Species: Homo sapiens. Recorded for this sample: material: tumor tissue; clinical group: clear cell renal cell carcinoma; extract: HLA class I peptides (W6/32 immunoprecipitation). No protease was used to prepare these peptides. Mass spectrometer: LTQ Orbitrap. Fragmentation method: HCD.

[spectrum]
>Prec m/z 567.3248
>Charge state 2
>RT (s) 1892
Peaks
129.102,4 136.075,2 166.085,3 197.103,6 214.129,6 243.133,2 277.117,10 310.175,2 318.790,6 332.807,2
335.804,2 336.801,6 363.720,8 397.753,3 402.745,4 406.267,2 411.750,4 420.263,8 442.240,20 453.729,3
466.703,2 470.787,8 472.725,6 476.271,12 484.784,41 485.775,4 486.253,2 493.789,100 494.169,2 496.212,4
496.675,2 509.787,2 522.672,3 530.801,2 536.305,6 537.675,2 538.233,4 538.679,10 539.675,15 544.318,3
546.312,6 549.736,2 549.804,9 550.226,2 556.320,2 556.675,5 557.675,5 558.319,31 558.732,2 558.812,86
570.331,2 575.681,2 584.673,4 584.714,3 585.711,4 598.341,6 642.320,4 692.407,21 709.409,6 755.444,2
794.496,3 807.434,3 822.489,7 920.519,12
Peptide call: GRLDRKIEF (prob. 80%) / GRIDRKIEF (prob. 20%)
Observed mass: 1132.635 Da
Explained peaks for the first candidate: y1 = 166.085; b2-NH3 = 197.103; b2 = 214.129; internal-IE = 243.133; y2-H2O = 277.117; b6++ = 363.720; b7-NH3++ = 411.750; b7++ = 420.263; b4 = 442.240; b8-NH3++ = 476.271; b8++ = 484.784; y4 = 536.305; parent-H2O++ = 558.319; parent-NH3++ = 558.812; b5 = 598.341; y5 = 692.407; b6-NH3 = 709.409; y6 = 807.434; b7-NH3 = 822.489; y7 = 920.519